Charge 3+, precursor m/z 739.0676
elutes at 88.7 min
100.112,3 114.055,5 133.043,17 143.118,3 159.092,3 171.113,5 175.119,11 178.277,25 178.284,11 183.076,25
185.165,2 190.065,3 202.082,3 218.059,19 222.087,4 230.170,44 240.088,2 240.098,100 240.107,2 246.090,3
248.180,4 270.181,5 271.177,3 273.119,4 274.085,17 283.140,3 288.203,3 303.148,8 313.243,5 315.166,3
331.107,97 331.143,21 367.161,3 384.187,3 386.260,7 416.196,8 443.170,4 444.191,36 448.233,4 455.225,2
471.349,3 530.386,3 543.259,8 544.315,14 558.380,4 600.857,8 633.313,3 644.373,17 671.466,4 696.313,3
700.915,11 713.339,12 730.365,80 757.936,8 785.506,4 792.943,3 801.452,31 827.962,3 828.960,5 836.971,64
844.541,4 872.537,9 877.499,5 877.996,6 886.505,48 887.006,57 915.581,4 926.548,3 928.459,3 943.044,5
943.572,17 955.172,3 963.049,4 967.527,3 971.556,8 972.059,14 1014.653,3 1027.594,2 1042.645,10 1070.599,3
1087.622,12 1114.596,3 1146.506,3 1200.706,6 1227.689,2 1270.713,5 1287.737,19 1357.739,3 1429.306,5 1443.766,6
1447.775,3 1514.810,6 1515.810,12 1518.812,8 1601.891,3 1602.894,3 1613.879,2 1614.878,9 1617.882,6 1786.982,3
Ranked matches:
#1 [Acetyl]-AC[Carbamidomethyl]GLVASNLSLK[TMT6plex]PGQC[Carbamidomethyl]LR [99%]
PTMs: acetylation on the N-terminus, carbamidomethylation on C2, a TMT 6/10/11-plex tag on K12 and carbamidomethylation on C16 | Theoretical neutral mass: 2214.1816 Da | Explained intensity: 69% | Cleavages seen: 16 of 17 | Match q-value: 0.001 | From protein: Galectin (A0A8C0QJS6) | Position in protein: 2-19
Interpreted peaks: 114.055 = b1, 133.043 = Imm-C(cam), 143.118 = internal GL-CO, 171.113 = internal GL, 175.119 = y1, 190.065 = internal C[Carbamidomethyl]G-CO, 202.082 = internal SN, 218.059 = internal C[Carbamidomethyl]G, 230.170 = tag ion, 246.090 = a2, 270.181 = internal GLV, 271.177 = y2-NH3, 273.119 = internal ASN, 274.085 = b2, 283.140 = internal PGQ, 288.203 = y2, 315.166 = internal SNL, 331.107 = b3, 331.143 = internal C[Carbamidomethyl]GL, 416.196 = a4, 443.170 = internal PGQC[Carbamidomethyl], 444.191 = b4, 448.233 = y3, 471.349 = internal LK[TMT6plex], 543.259 = b5, 544.315 = y7++, 558.380 = internal SLK[TMT6plex], 600.857 = y8++, 633.313 = y5, 644.373 = y9++, 671.466 = internal LSLK[TMT6plex], 700.915 = y10++, 713.339 = y6-NH3, 730.365 = y6, 757.936 = y11++, 792.943 = y12-NH3++, 801.452 = y12++, 827.962 = y13-H2O++, 836.971 = y13++, 877.499 = y14-H2O++, 877.996 = y14-NH3++, 886.505 = y14++, 887.006 = y14++ isotope, 928.459 = b9, 943.044 = y15++, 963.049 = y16-NH3++, 971.556 = y16++, 972.059 = y16++ isotope, 1070.599 = y7-NH3, 1087.622 = y7, 1200.706 = y8, 1270.713 = y9-NH3, 1287.737 = y9, 1601.891 = y12, 1602.894 = y12 isotope

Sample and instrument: Species in the dataset: Canis lupus familiaris and Angiostrongylus vasorum. Conditions of this sample: material: plasma (citrate); health: healthy; tmt channels: Angiostrongylus vasorum ESP-treated and PBS control, 5 dogs each; extract: post-polymer N-terminal peptides (TAILS). Digestion enzyme: trypsin. Setup: Orbitrap Fusion Lumos, HCD.